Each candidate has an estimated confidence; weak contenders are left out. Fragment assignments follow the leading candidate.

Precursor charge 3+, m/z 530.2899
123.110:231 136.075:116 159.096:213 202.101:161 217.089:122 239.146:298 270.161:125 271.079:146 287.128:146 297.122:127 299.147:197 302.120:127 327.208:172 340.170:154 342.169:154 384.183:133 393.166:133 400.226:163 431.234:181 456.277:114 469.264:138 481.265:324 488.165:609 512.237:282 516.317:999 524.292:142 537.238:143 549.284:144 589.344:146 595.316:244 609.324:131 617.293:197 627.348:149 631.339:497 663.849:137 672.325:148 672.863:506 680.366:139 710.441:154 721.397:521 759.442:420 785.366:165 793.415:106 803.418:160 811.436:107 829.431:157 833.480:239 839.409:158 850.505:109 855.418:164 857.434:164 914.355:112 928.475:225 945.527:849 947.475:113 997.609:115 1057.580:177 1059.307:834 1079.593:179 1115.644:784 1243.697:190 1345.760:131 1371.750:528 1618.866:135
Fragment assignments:
m/z 516.317: y4
m/z 631.339: y5 +D
m/z 759.442: y6 +K
m/z 945.527: y7 +W
m/z 1115.644: y9 +GI
m/z 1243.697: y10 +Q
m/z 672.863: y11++ +T
m/z 481.265: y12+++ +P
m/z 721.397: b12++
m/z 400.226: y3-NH3
m/z 928.475: y7-NH3
m/z 663.849: y11-H2O++
m/z 524.292: p-H2O+++
Proposed sequence: FPTQGIWKDVRIE
ID confidence: firm
Chemical formula: C74H113N19O20; Theoretical neutral mass: 1587.8409 Da; Mass error: +4.4 ppm; Explained intensity: 38%; Bond coverage: 9 of 12; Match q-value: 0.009; Protein: Beta-mannosidase (MANBA, O00462); Measured neutral mass: 1587.848 Da; Residues whose order the peaks leave open: G5-I6, V10-I12

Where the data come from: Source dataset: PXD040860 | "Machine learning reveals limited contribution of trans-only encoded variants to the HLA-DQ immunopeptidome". The sample is from Homo sapiens. Experimental condition: run type: fraction series; strain: IHW09043; material: HLA-homozygous B lymphoblastoid cells; medium: RPMI with 15% fetal bovine serum and sodium pyruvate; extract: HLA-DQ-bound peptides (SPVL3 antibody affinity eluate); fraction: RP-HPLC fraction 23. Digestion enzyme: none used. Instrument used: TripleTOF 5600.